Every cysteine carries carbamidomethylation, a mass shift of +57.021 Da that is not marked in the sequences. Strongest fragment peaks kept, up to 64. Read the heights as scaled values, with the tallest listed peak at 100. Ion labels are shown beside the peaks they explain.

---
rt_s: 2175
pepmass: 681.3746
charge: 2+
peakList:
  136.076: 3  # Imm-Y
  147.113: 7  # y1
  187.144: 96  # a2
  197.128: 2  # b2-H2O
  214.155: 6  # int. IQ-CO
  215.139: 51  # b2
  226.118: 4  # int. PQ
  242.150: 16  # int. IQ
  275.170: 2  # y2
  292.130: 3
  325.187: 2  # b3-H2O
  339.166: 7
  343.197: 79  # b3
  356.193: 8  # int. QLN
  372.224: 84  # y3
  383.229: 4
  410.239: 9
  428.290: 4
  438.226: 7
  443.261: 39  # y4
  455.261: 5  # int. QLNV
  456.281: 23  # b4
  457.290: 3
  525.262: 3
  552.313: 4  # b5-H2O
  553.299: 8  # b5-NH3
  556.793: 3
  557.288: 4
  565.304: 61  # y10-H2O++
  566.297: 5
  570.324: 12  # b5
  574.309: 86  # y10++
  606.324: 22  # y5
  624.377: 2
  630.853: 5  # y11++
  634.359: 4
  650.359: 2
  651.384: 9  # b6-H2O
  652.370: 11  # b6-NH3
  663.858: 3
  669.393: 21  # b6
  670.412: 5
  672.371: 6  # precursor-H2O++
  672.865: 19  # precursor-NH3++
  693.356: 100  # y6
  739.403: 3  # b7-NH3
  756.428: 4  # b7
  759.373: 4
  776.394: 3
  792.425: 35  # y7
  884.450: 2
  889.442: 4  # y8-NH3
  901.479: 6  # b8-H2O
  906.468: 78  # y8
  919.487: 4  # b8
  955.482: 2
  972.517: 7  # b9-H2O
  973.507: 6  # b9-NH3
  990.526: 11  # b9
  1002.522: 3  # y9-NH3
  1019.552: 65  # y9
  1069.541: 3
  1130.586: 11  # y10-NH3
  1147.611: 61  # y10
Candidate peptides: {"TIQLNVSYAPQK": "high"}
Mods: none
Share of listed intensity explained: 93%
Bond coverage: 11 of 11

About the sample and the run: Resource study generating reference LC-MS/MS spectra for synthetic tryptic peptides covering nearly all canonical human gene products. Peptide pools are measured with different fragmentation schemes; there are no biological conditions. Conditions of this sample: run type: standard. The data were collected using HCD fragmentation. Material: synthetic peptides.